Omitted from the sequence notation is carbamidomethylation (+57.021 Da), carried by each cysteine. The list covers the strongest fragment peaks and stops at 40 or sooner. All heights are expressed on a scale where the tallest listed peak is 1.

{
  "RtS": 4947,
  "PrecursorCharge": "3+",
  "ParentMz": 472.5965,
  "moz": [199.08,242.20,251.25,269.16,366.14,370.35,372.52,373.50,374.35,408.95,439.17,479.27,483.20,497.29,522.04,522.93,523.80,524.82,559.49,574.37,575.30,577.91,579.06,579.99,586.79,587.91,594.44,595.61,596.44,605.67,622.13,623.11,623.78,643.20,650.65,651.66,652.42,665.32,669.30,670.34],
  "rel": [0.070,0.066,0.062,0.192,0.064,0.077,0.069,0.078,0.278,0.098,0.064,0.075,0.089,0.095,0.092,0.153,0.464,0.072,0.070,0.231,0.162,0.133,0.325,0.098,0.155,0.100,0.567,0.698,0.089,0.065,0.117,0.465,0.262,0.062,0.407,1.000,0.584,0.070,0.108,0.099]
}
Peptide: LGAQLADLHLDNK(+8.01) [99%]
PTMs: a heavy SILAC label on K13
Elemental formula: C55[13C]6H102N16[15N]2O20
Mass error: +1.2 ppm
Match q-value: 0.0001
Organism: Homo sapiens
Residues the ladder does not order: A6-D7, L8-H9, L10-D11, N12-K13
Fragment annotation: y2 (269.16); y4 (497.29); y6^2+ (374.35); y9^2+ (523.80); y11^2+ (623.78); y12^2+ (651.66); b3 (242.20); b4 (370.35); b5 (483.20); b7 (669.30); b11^2+ (574.37); y3-H2O (366.14); y4-H2O (479.27)

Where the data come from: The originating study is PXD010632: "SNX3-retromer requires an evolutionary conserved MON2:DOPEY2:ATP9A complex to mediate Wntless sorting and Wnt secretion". Species of origin: Homo sapiens. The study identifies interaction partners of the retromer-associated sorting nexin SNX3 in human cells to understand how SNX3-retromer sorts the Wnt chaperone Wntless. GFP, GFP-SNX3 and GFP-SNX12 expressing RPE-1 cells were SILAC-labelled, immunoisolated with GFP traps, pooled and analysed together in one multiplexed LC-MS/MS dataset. Conditions of this sample: strain: RPE-1; material: cell lysate; extract: GFP nanotrap immunoprecipitation; silac channels: GFP (light), GFP-SNX3 (medium), GFP-SNX12 (heavy). Protein digestion was performed with trypsin. These are CID spectra acquired on LTQ Orbitrap Velos. Fragment tolerance: 0.5 m/z.